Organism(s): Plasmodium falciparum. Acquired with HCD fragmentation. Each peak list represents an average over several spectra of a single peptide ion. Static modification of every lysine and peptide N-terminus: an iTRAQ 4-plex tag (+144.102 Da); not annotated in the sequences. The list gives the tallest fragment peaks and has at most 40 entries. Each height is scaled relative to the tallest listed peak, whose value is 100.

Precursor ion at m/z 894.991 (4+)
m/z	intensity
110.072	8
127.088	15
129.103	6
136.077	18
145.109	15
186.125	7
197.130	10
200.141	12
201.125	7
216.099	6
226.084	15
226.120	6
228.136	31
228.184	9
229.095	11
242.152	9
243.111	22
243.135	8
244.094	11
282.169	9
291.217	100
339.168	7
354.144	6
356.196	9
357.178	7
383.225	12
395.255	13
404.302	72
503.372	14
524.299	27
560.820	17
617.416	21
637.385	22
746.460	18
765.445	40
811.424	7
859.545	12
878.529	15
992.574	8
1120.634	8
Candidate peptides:
- HIELQINQMQNQININNTSIVQLENVLK	confident, 99%
Formula: C149[13C]6H262N44[15N]2O48S
Intensity explained: 89%
Cleavages seen: 15 of 27
Identified fragments: 291.217 (y(1)), 404.302 (y(2)), 503.372 (y(3)), 617.416 (y(4)), 746.460 (y(5)), 859.545 (y(6)), 282.169 (b(1)), 395.255 (b(2)), 524.299 (b(3)), 637.385 (b(4)), 765.445 (b(5)), 383.225 (b(5)^2+), 878.529 (b(6)), 992.574 (b(7)), 1120.634 (b(8)), 560.820 (b(8)^2+), 811.424 (b(12)^2+), 200.141 (internal IN-CO), 201.125 (internal SI), 216.099 (internal NT), 226.084 (internal EN-H2O), 228.136 (internal IN), 229.095 (internal NN), 242.152 (internal LQ), 243.111 (internal NQ), 243.135 (internal IE), 244.094 (internal EN), 339.168 (internal LEN-H2O), 356.196 (internal QIN), 357.178 (internal LEN), 110.072 (immonium H), 145.109 (tag ion)